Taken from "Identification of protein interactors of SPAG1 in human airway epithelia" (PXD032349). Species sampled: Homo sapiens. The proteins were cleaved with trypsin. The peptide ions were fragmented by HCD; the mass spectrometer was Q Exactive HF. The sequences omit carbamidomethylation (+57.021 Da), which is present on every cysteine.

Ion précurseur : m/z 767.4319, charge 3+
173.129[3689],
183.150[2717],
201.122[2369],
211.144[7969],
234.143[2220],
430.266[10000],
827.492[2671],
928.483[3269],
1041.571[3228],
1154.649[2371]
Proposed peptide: SLPETIISM[+15.9949]ASLTLGNILPVSK
Chance of being right: 60%
Close rivals: something else (40%)
Annotated peaks: y4 at 430.266; LP internal at 211.144; a2 at 173.129; y20-H2O++ at 1041.571; LP-CO internal at 183.150; y8 at 827.492; b2 at 201.122; y2 at 234.143